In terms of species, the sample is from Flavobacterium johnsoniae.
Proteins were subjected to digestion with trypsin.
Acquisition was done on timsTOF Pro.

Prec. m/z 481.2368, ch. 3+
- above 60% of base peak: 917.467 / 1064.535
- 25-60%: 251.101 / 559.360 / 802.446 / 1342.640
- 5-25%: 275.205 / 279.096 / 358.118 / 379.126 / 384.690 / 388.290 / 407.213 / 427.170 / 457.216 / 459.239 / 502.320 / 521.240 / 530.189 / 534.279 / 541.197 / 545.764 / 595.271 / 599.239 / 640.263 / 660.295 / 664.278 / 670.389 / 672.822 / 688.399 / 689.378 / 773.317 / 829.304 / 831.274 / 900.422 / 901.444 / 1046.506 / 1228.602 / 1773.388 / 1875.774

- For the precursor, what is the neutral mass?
  Computed: 1440.689 Da. Method: (m/z − 1.00728) × 3.

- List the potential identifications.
  VDYFDNEGNIKK (99%)

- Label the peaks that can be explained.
  917.47 = y8, 1064.54 = y9, 802.45 = y7, 251.10 = internal-DY-CO, 1342.64 = y11, 559.36 = y5, 275.21 = y2, 1046.51 = y9-H2O, 279.10 = internal-DY, 670.39 = y6-H2O, 688.40 = y6, 640.26 = b5, 388.29 = y3, 459.24 = y8 2+, 541.20 = internal-DYFD

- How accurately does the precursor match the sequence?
  The deviation from the calculated m/z of 481.2368 is 0.0 ppm.